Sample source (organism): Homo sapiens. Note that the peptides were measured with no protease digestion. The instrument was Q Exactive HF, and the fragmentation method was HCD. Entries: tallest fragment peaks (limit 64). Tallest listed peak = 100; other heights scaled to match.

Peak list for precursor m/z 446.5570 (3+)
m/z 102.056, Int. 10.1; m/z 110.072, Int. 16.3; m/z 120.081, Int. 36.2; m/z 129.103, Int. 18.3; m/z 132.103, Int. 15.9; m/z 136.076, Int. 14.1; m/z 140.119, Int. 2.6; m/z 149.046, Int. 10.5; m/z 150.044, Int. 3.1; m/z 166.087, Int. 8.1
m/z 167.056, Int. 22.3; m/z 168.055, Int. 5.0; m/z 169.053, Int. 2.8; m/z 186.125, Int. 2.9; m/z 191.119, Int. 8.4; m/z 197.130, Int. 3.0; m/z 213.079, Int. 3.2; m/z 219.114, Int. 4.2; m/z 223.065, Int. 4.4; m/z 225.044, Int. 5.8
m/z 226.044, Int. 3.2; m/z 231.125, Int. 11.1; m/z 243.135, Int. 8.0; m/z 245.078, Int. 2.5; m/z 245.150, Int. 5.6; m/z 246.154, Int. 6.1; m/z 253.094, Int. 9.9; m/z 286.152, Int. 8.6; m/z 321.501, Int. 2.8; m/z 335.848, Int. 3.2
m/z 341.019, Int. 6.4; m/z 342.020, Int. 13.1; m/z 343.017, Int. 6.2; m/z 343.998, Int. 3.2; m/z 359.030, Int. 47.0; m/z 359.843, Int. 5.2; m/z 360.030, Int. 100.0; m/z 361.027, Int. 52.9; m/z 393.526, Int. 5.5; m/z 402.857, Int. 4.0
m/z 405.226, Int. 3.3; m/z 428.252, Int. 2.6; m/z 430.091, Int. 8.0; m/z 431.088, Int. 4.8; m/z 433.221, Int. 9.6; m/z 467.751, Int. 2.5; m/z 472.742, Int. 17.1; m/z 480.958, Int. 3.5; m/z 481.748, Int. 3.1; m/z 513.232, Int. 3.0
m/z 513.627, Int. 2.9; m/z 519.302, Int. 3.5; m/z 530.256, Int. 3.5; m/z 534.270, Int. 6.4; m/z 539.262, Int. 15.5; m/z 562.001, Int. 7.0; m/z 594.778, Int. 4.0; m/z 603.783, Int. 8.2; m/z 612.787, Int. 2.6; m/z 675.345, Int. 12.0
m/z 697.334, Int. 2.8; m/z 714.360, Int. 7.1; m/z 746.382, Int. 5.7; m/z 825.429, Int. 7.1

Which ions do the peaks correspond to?
ion	m/z
y1 +L	132.103
y4 +HDE	513.232
b2 +RE	286.152
b3 +F	433.221
b4 +T	534.270
b5 +Y	697.334
b6 +K	825.429
b7 2+ +H	481.748
b8 2+ +D	539.262
b9 2+ +E	603.783
y2-H2O	243.135
b7-H2O 2+	472.742
b8-H2O 2+	530.256
b9-H2O 2+	594.778
a3	405.226
imm(E)	102.056
imm(H)	110.072
imm(F)	120.081
imm(Y)	136.076

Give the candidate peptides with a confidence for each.
1. REFTYKHDEL: 99%

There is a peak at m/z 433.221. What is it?
The identity of the m/z 433.221 peak is b3: the first 3 residues (REF), charge 1+.

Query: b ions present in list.
b2, b3, b4, b5, b6, b7, b8 and b9.

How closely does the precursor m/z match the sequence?
The calculated m/z equals 446.5543; accordingly, the error equals +6.0 ppm.